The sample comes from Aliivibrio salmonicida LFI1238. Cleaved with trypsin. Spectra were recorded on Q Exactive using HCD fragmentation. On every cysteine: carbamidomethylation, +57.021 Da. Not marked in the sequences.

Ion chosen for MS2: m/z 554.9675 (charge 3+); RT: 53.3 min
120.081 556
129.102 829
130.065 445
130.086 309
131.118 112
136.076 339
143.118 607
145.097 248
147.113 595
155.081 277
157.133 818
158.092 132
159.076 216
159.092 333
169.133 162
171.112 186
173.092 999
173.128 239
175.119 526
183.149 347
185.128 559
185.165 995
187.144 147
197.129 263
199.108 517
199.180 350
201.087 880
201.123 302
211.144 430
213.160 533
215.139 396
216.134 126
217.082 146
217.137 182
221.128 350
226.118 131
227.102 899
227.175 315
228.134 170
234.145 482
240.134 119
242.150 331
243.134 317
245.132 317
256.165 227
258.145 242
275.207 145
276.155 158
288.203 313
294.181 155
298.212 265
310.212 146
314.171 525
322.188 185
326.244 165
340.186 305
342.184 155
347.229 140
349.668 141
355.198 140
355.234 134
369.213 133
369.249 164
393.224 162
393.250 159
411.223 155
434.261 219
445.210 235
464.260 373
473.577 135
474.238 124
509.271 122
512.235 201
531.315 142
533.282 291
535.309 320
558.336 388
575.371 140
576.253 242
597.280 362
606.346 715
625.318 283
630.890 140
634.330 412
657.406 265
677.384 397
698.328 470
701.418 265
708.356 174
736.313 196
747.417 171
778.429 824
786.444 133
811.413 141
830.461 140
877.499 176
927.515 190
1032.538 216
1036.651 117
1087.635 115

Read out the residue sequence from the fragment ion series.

Precursor record: m/z 554.9675 | charge 3+ | neutral mass 1661.881 Da.

For the y series, read from the C-terminus and start from water plus a proton (19.018):
y1 147.113: +128.095 = K
y2 234.145: +87.032 = S
y3 347.229: +113.084 = L/I
y4 434.261: +87.032 = S
y5 535.309: +101.048 = T
y6 606.346: +71.037 = A
y7 677.384: +71.038 = A
y8 778.429: +101.045 = T
y9 877.499: +99.070 = V
y11 1087.635: +210.136 = a gap that fits L/I + P (order open)
Gap from the last y ion to MH+: 575.25 = a gap that this step does not resolve

Start at 1.007 (a proton) and follow the b series from the N-terminus:
b2 201.087: +200.080 = a gap that fits A + E (order open)
b3 314.171: +113.084 = L/I
b4 445.210: +131.039 = M
b5 576.253: +131.043 = M

Sequence with mass gaps: [200.080]LMM[210.136]VTAATSLSK. Any L could be I.

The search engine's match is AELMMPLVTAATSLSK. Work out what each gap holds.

The gap of 200.080 is AE, calculated 200.080.
The gap of 210.136 is PL, calculated 210.137.
Peptide mass: 1661.873 Da (calculated).

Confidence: 99%
Interpreted peaks: y1 (147.113); y2 (234.145); y3 (347.229); y4 (434.261); y5 (535.309); y6 (606.346); y7 (677.384); y8 (778.429); y9 (877.499); y11 (1087.635); b2 (201.087); b3 (314.171); b4 (445.210); b5 (576.253); y1-H2O (129.102); y1-NH3 (130.086); y2-H2O (216.134); a2 (173.092); int. PLV (310.212); int. MPL (342.184)